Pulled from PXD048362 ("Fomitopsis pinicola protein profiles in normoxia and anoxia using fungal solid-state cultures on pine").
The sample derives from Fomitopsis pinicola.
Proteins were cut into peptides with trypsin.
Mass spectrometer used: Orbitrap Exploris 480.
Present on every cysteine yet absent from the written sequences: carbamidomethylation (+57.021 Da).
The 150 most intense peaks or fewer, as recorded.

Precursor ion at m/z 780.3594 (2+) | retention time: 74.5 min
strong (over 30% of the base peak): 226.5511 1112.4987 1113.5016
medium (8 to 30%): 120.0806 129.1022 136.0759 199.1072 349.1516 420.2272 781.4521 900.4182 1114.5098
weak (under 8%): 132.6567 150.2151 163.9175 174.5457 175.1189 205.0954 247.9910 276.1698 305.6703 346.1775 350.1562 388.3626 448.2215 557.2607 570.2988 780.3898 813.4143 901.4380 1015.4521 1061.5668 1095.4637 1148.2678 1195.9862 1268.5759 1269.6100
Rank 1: SGFGVPDSNEFFTR, 99%
Molecular formula: C70H98N18O23
Monoisotopic mass: 1558.7052 Da
Precursor neutral mass: 1558.704 Da
Order not fixed by the main ion series: S1-F3, S8-E10
Peak identities: 1112.4987 is y9; 1113.5016 is y9 13C; 120.0806 is immonium F; 349.1516 is b4; 900.4182 is y7; 420.2272 is a5; 1114.5098 is y9 13C2; 570.2988 is y4; 1095.4637 is y9-NH3; 1268.5759 is y11; 1015.4521 is y8; 175.1189 is y1; 276.1698 is y2; 350.1562 is b4 13C; 448.2215 is b5; 205.0954 is internal GF